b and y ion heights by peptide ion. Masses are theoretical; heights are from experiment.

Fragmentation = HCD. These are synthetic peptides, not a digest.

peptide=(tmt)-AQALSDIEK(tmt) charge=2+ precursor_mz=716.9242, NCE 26
301.207 [40] <b(1)>
376.276 [39] <y(1)>
429.266 [34] <b(2)>
500.303 [33] <b(3)>
505.318 [25] <y(2)>
613.387 [33] <b(4)>
618.402 [100] <y(3)>
815.446 [100] <b(6)>
820.461 [37] <y(5)>
928.530 [16] <b(7)>
933.545 [36] <y(6)>
1004.583 [13] <y(7)>
1057.573 [46] <b(8)>
1132.641 [15] <y(8)>

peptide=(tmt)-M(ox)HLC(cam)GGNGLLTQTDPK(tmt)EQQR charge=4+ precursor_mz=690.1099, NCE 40
175.119 [12] <y(1)>
257.636 [8] <b(2)(2+)>
303.178 [2] <y(2)>
314.178 [4] <b(3)(2+)>
377.206 [12] <b(1)>
394.193 [6] <b(4)(2+)>
422.704 [3] <b(5)(2+)>
431.236 [7] <y(3)>
451.215 [3] <b(6)(2+)>
507.798 [100] <y(6)(2+)>
508.236 [6] <b(7)(2+)>
514.265 [33] <b(2)>
536.747 [21] <b(8)(2+)>
560.279 [3] <y(4)>
565.312 [3] <y(7)(2+)>
593.289 [2] <b(9)(2+)>
615.836 [7] <y(8)(2+)>
627.349 [10] <b(3)>
679.865 [6] <y(9)(2+)>
730.389 [17] <y(10)(2+)>
786.931 [13] <y(11)(2+)>
843.473 [3] <y(12)(2+)>
871.984 [3] <y(13)(2+)>
957.516 [5] <y(15)(2+)>
986.026 [1] <y(16)(2+)>
1014.589 [23] <y(6)>
1072.487 [2] <b(8)>
1129.616 [3] <y(7)>
1185.571 [2] <b(9)>
1230.664 [3] <y(8)>
1358.723 [1] <y(9)>
1459.770 [2] <y(10)>

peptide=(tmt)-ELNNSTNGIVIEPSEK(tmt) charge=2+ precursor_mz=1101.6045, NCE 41
359.213 [67] <b(1)>
376.276 [67] <y(1)>
472.297 [25] <b(2)>
505.318 [9] <y(2)>
586.340 [23] <b(3)>
592.350 [7] <y(3)>
689.403 [100] <y(4)>
700.383 [19] <b(4)>
787.415 [7] <b(5)>
818.446 [12] <y(5)>
888.462 [7] <b(6)>
1002.505 [9] <b(7)>
1059.527 [23] <b(8)>
1172.611 [8] <b(9)>
1271.679 [19] <b(10)>

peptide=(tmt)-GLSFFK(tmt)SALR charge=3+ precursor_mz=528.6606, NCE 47
175.119 [100] <y(1)>
287.192 [31] <b(1)>
288.203 [7] <y(2)>
359.240 [7] <y(3)>
400.276 [23] <b(2)>
402.269 [2] <y(5)(2+)>
446.272 [13] <y(4)>
475.803 [2] <y(6)(2+)>
487.308 [34] <b(3)>
549.337 [2] <y(7)(2+)>
569.855 [20] <b(6)(2+)>
592.853 [4] <y(8)(2+)>
613.371 [14] <b(7)(2+)>
634.376 [23] <b(4)>
648.889 [4] <b(8)(2+)>
649.395 [4] <y(9)(2+)>
781.445 [8] <b(5)>
803.530 [2] <y(5)>
950.598 [2] <y(6)>
1097.667 [1] <y(7)>
1184.699 [2] <y(8)>

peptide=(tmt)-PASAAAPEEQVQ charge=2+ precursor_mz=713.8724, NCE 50
147.076 [49] <y(1)>
246.145 [7] <y(2)>
327.223 [2] <b(1)>
398.260 [27] <b(2)>
485.292 [59] <b(3)>
556.329 [93] <b(4)>
627.366 [100] <b(5)>
698.403 [39] <b(6)>
924.499 [2] <b(8)>

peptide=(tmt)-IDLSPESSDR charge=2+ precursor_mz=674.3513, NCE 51
175.119 [81] <y(1)>
290.146 [6] <y(2)>
297.130 [2] <y(5)(2+)>
343.254 [18] <b(1)>
377.178 [4] <y(3)>
458.281 [100] <b(2)>
464.210 [14] <y(4)>
571.365 [19] <b(3)>
593.253 [1] <y(5)>
658.397 [17] <b(4)>
690.305 [5] <y(6)>
777.337 [1] <y(7)>
890.421 [5] <y(8)>

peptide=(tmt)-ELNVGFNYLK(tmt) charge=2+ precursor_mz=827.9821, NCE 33
359.213 [91] <b(1)>
376.276 [97] <y(1)>
472.297 [48] <b(2)>
489.360 [32] <y(2)>
586.340 [100] <b(3)>
652.423 [28] <y(3)>
685.408 [54] <b(4)>
742.430 [32] <b(5)>
766.466 [30] <y(4)>
889.498 [19] <b(6)>
913.534 [16] <y(5)>
970.556 [67] <y(6)>
1003.541 [27] <b(7)>
1069.624 [21] <y(7)>
1166.604 [23] <b(8)>
1183.667 [26] <y(8)>
1279.688 [15] <b(9)>
1296.751 [16] <y(9)>

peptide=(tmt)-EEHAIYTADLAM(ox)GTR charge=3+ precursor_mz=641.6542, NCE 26
175.119 [5] <y(1)>
313.161 [43] <b(3)(2+)>
333.188 [5] <y(3)>
348.679 [100] <b(4)(2+)>
359.213 [1] <b(1)>
405.221 [64] <b(5)(2+)>
476.232 [1] <y(9)(2+)>
480.223 [6] <y(4)>
486.753 [28] <b(6)(2+)>
488.255 [5] <b(2)>
537.277 [14] <b(7)(2+)>
551.261 [15] <y(5)>
557.763 [3] <y(10)(2+)>
572.795 [5] <b(8)(2+)>
614.306 [4] <y(11)(2+)>
625.314 [13] <b(3)>
630.309 [33] <b(9)(2+)>
664.345 [12] <y(6)>
686.851 [6] <b(10)(2+)>
696.351 [23] <b(4)>
722.370 [4] <b(11)(2+)>
779.372 [23] <y(7)>
795.887 [1] <b(12)(2+)>
809.435 [13] <b(5)>
850.409 [25] <y(8)>
951.456 [29] <y(9)>
972.499 [3] <b(6)>
1114.520 [30] <y(10)>
1227.604 [4] <y(11)>
1298.641 [1] <y(12)>

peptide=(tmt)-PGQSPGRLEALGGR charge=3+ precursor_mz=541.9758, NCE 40
175.119 [95] <y(1)>
232.140 [14] <y(2)>
289.162 [41] <y(3)>
384.244 [35] <b(2)>
402.246 [32] <y(4)>
436.259 [5] <y(8)(2+)>
455.259 [32] <b(7)(2+)>
464.770 [3] <y(9)(2+)>
473.283 [100] <y(5)>
511.801 [3] <b(8)(2+)>
512.303 [84] <b(3)>
513.296 [46] <y(10)(2+)>
556.812 [16] <y(11)(2+)>
576.322 [70] <b(9)(2+)>
599.335 [92] <b(4)>
602.326 [68] <y(6)>
611.841 [51] <b(10)(2+)>
620.841 [8] <y(12)(2+)>
649.352 [27] <y(13)(2+)>
668.383 [22] <b(11)(2+)>
696.388 [8] <b(5)>
696.893 [22] <b(12)(2+)>
715.410 [70] <y(7)>
725.404 [70] <b(13)(2+)>
753.409 [14] <b(6)>
1025.585 [5] <y(10)>
1151.637 [5] <b(9)>
1222.674 [3] <b(10)>

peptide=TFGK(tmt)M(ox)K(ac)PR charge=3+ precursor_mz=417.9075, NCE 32
175.119 [2] <y(1)>
249.123 [7] <b(2)>
272.172 [12] <y(2)>
295.160 [1] <y(4)(2+)>
306.145 [1] <b(3)>
332.205 [1] <b(4)(2+)>
442.277 [7] <y(3)>
473.789 [7] <y(5)(2+)>
502.300 [100] <y(6)(2+)>
575.834 [10] <y(7)(2+)>
589.313 [6] <y(4)>

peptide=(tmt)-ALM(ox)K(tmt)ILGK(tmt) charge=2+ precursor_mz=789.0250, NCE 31
301.207 [20] <b(1)>
376.276 [100] <y(1)>
414.291 [17] <b(2)>
433.297 [38] <y(2)>
546.381 [28] <y(3)>
561.327 [12] <b(3)>
572.880 [8] <b(6)(2+)>
601.391 [8] <b(7)(2+)>
638.925 [24] <y(7)(2+)>
659.465 [21] <y(4)>
1016.723 [15] <y(5)>
1031.669 [9] <b(5)>
1144.753 [19] <b(6)>

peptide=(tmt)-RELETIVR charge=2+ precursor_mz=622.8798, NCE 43
175.119 [100] <y(1)>
274.187 [6] <y(2)>
365.727 [5] <y(6)(2+)>
379.224 [21] <b(4)(2+)>
386.271 [11] <b(1)>
387.271 [5] <y(3)>
429.748 [14] <b(5)(2+)>
430.248 [5] <y(7)(2+)>
486.290 [11] <b(6)(2+)>
488.319 [16] <y(4)>
515.314 [5] <b(2)>
617.362 [4] <y(5)>
628.398 [2] <b(3)>
730.446 [11] <y(6)>
757.441 [18] <b(4)>
858.488 [11] <b(5)>
859.488 [12] <y(7)>
971.572 [5] <b(6)>